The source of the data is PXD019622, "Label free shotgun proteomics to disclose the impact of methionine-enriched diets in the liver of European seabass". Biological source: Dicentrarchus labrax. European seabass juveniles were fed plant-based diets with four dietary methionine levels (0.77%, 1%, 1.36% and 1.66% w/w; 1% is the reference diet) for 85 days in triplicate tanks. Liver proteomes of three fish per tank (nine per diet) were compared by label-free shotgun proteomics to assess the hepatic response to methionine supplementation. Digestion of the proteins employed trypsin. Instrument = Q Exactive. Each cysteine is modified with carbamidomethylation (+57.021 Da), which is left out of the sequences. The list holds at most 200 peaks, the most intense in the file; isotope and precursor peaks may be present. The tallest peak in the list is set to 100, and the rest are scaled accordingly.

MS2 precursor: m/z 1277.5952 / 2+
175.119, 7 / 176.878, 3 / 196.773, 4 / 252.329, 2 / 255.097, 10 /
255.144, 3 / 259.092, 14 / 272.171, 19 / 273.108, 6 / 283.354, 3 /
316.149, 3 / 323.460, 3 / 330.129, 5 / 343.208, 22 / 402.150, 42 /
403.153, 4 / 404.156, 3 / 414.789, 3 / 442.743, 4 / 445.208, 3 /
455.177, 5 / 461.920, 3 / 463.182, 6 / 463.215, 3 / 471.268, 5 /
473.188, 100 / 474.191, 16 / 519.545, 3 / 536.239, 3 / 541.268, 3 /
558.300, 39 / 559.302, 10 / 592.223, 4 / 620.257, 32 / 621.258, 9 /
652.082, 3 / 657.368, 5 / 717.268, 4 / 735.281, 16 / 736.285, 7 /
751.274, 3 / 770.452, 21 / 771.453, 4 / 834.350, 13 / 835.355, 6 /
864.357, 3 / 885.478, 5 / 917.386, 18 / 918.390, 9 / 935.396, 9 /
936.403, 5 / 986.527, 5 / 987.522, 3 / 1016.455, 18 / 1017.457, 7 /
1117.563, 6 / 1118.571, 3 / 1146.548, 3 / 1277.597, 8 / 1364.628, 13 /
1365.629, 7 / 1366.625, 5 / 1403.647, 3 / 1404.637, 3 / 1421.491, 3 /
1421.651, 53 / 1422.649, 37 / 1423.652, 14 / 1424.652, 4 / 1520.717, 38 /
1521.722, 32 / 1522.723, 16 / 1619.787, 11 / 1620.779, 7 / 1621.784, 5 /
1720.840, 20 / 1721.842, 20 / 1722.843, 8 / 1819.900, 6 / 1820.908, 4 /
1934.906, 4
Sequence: [Acetyl]-TEEAFDVTVVGSCMTDLVSQAPR, 99%
Formula: C107H172N28O40S2
Theoretical neutral mass: 2553.1727 Da
Intensity explained: 93%
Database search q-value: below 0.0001
From protein: Ribokinase (RBKS, A0A8C4HRY1)
Location: 2-24
Protein's organism: Dicentrarchus labrax
Neutral mass: 2553.176 Da
Order not shown by the fragments: T1-E2, S12-C13
Ions assigned: 175.119 y1, 255.097 b2-H2O, 255.144 y2-NH3, 259.092 internal EE, 272.171 y2, 273.108 b2, 316.149 internal DVT, 330.129 internal EEA, 343.208 y3, 402.150 b3, 403.153 b3 M+1, 455.177 b4-H2O, 463.182 internal EAFD, 463.215 internal FDVT, 471.268 y4, 473.188 b4, 474.191 b4 M+1, 541.268 y5-NH3, 558.300 y5, 559.302 y5 M+1, 620.257 b5, 621.258 b5 M+1, 657.368 y6, 717.268 b6-H2O, 735.281 b6, 736.285 b6 M+1, 770.452 y7, 771.453 y7 M+1, 834.350 b7, 835.355 b7 M+1, 885.478 y8, 917.386 b8-H2O, 918.390 b8-H2O M+1, 935.396 b8, 936.403 b8 M+1, 986.527 y9, 987.522 y9 M+1, 1016.455 b9-H2O, 1017.457 b9-H2O M+1, 1117.563 y10, 1118.571 y10 M+1, 1277.597 p++, 1364.628 y12, 1365.629 y12 M+1, 1366.625 y12 M+2, 1403.647 y13-H2O, 1421.651 y13, 1422.649 y13 M+1, 1423.652 y13 M+2, 1424.652 y13 M+3, 1520.717 y14, 1521.722 y14 M+1, 1522.723 y14 M+2, 1619.787 y15, 1620.779 y15 M+1, 1621.784 y15 M+2, 1720.840 y16, 1721.842 y16 M+1, 1722.843 y16 M+2, 1819.900 y17, 1820.908 y17 M+1